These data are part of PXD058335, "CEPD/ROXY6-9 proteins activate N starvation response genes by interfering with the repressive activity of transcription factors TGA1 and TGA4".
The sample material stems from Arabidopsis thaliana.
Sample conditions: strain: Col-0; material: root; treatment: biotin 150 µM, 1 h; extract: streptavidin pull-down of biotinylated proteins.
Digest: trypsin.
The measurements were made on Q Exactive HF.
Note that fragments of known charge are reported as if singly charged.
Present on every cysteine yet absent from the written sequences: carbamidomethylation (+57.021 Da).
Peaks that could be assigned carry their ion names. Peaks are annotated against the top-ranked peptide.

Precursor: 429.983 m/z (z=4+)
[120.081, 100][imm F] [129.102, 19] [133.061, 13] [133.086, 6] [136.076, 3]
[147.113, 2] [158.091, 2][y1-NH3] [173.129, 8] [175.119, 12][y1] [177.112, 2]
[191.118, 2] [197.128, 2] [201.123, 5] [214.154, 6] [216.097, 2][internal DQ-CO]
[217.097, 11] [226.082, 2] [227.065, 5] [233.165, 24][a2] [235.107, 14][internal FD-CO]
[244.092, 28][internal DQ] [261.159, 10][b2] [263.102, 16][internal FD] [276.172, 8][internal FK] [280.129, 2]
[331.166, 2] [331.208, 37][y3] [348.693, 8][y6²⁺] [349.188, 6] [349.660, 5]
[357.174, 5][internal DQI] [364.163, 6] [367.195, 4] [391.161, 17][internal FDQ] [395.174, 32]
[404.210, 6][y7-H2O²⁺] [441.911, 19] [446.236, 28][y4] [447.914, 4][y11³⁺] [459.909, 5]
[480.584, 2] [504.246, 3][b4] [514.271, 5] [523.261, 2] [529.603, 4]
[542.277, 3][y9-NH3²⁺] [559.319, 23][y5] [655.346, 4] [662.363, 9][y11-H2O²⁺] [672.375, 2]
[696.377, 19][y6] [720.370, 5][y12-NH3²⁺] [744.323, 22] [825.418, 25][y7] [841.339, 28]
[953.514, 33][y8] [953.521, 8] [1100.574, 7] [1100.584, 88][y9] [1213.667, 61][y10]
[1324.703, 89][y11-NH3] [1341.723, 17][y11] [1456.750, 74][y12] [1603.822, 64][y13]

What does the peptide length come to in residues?
Length: 14 residues.

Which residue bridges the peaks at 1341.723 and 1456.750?
The residue mass of aspartate (D) is 115.027, which matches the gap of 115.027.

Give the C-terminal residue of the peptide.
It is arginine (R).

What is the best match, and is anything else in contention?
LFDQIFKEHLDGVR
Confidence: confident, 99%

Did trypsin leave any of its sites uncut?
1 missed, following K7.

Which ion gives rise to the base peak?
The signal at m/z 120.081 is annotated imm F: the immonium ion of phenylalanine.

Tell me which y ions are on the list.
y1, y3, y4, y5, y6, y7, y8, y9, y10, y11, y12 and y13.

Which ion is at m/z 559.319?
Peak m/z 559.319 -> y5: the last 5 residues (LDGVR), charge 1+.